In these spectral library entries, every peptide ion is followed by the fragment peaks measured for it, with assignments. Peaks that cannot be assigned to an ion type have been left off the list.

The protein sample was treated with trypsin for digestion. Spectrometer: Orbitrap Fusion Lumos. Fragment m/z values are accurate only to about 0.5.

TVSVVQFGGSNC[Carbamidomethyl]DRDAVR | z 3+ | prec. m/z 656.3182
173.16(0.11) a2 or y3²⁺
175.17(0.02) y1
201.14(0.04) b2
270.28(0.03) b3-H2O
288.21(0.03) b3
345.26(0.03) y3
369.31(0.05) b4-H2O
486.22(0.02) b5
575.31(0.05) y10²⁺
599.47(0.17) y5-NH3
604.00(0.16) y11²⁺
616.58(0.14) y5
677.51(0.25) y12²⁺
732.66(0.13) y13-H2O²⁺
741.54(0.34) y13²⁺
761.46(0.38) b7
762.47(0.10) b7 iso1
791.07(0.43) y14²⁺
840.71(0.15) y15²⁺
884.17(1.00) y16²⁺
933.68(0.02) y17²⁺
1189.60(0.02) y11-NH3
How sure: 0.99

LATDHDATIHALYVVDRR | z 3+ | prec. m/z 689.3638
166.23(0.18) y2²⁺
175.22(0.07) y1
185.23(0.10) b2
331.30(0.18) y2
538.41(0.21) b5 or b10²⁺
545.49(0.06) y4
573.85(0.10) b11²⁺
594.70(0.28) y15³⁺
628.45(0.97) y16³⁺
630.58(0.08) b12²⁺
652.13(0.91) y17³⁺
672.29(0.32) y11²⁺
683.66(0.73) prec-H2O³⁺
707.48(0.30) y12²⁺
765.16(1.00) y13²⁺
790.54(0.09) y6-NH3
807.50(0.15) y6
824.74(0.09) y14-H2O²⁺
833.74(0.79) y14²⁺
868.69(0.19) b16²⁺
891.21(0.51) y15²⁺
902.61(0.08) y7-H2O
920.57(0.15) y7
941.74(0.68) y16²⁺
946.71(0.12) b17²⁺
968.28(0.09) y17-H2O²⁺
976.91(0.09) y17²⁺
991.56(0.06) y8
1735.90(0.18) b16
How sure: 0.99

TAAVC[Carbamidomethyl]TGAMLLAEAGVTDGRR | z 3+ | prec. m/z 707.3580
173.33(0.06) b2
244.32(0.10) b3
315.37(0.03) a4
343.34(0.03) b4
388.43(0.04) y3
593.59(0.03) y17³⁺
629.48(0.03) y12²⁺
695.24(0.07) y13²⁺
703.49(0.02) y6
730.68(0.05) y14²⁺
742.57(0.02) y7-H2O
758.97(0.13) y15²⁺ or b16²⁺
809.53(0.31) y16²⁺ or b17²⁺
814.56(0.03) y8-NH3
889.77(1.00) y17²⁺
939.29(0.35) y18²⁺
943.58(0.03) y9-NH3
974.78(0.35) y19²⁺
1010.27(0.03) y20²⁺
1014.62(0.04) y10-NH3
How sure: 0.99

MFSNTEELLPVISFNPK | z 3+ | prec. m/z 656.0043
244.27(0.04) y2
358.29(0.04) y3
451.39(0.31) y8²⁺
505.37(0.05) y4
581.27(0.04) b5
592.42(0.17) y5
705.51(0.39) y6
706.41(0.03) y6 iso1
710.40(0.04) b6
804.49(0.20) y7
805.41(0.03) y7 iso1
821.46(0.08) b7-H2O
822.35(0.13) b7-NH3
839.40(0.19) b7
901.57(1.00) y8
934.45(0.08) b8-H2O
935.38(0.18) b8-NH3
952.46(0.15) b8
1014.60(0.05) y9
1048.54(0.05) b9-NH3
1065.55(0.06) b9
How sure: 0.99

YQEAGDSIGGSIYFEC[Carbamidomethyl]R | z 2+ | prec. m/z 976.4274
275.21(0.05) b2-NH3
292.18(0.15) b2
335.23(0.08) y2
404.26(0.02) b3-NH3
421.29(0.10) b3
475.24(0.02) b4-NH3
492.31(0.03) b4
507.33(0.03) y8-H2O²⁺
611.33(0.12) y4
647.30(0.03) b6-NH3
664.42(0.03) b6
733.40(0.03) b7-H2O
774.36(0.18) y5
887.49(0.10) y6
957.54(0.06) y7-NH3
1031.55(0.23) y8
1047.60(0.03) b11-H2O
1070.49(0.03) y9-H2O
1088.58(1.00) y9
1160.71(0.03) b12-H2O
1201.66(0.29) y10
1270.70(0.03) y11-H2O
1288.70(0.46) y11
1385.75(0.05) y12-H2O
1403.68(0.17) y12
1442.74(0.06) y13-H2O
1460.73(0.50) y13
1531.74(0.41) y14
1642.76(0.12) y15-H2O
1660.80(0.43) y15
1771.80(0.03) y16-NH3
How sure: 0.99